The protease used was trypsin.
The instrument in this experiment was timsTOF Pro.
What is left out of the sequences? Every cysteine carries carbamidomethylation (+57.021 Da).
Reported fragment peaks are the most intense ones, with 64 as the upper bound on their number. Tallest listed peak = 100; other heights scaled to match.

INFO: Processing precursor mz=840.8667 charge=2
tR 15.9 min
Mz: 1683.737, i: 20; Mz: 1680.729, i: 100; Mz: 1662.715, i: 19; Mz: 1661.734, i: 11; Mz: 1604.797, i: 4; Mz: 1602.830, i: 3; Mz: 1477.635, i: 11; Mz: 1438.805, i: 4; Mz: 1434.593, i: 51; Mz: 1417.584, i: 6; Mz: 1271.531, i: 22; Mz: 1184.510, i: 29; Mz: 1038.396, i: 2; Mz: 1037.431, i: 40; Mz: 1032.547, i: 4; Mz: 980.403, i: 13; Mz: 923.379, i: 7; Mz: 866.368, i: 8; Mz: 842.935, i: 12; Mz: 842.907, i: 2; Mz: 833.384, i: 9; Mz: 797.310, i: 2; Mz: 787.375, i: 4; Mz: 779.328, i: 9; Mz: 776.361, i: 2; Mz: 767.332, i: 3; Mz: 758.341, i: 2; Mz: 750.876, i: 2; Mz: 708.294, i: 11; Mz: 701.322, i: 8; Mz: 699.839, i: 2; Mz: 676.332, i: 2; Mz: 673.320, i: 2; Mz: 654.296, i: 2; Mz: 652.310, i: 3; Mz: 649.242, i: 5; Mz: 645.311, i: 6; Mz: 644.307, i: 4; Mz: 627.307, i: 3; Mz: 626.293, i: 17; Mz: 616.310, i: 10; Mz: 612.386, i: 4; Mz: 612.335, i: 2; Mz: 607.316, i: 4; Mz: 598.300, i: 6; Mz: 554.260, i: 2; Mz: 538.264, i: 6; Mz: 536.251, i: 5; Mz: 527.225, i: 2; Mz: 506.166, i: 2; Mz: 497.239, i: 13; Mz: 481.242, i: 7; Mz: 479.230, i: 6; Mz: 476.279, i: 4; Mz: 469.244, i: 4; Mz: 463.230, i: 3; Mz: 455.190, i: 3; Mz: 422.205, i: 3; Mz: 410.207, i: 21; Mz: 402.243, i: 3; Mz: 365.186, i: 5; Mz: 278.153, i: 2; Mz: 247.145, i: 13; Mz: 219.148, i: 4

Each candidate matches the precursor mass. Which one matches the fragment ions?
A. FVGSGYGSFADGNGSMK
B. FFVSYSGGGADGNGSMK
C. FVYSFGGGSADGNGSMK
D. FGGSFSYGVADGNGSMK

C
Matched b and y ions per candidate: 9 for A, 10 for B, 20 for C and 7 for D.

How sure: confident
Peaks accounted for: 278.15 -> y2, 365.19 -> y3, 422.21 -> y4, 536.25 -> y5, 708.29 -> y7, 779.33 -> y8, 866.37 -> y9, 923.38 -> y10, 980.40 -> y11, 1037.43 -> y12, 1184.51 -> y13, 1271.53 -> y14, 1434.59 -> y15, 767.33 -> y16 2+, 247.15 -> b2, 410.21 -> b3, 497.24 -> b4, 644.31 -> b5, 701.32 -> b6, 758.34 -> b7, 1417.58 -> y15-NH3, 479.23 -> b4-H2O, 626.29 -> b5-H2O, 219.15 -> a2, 469.24 -> a4, 616.31 -> a5, 1680.73 -> precursor, 455.19 -> internal YSFG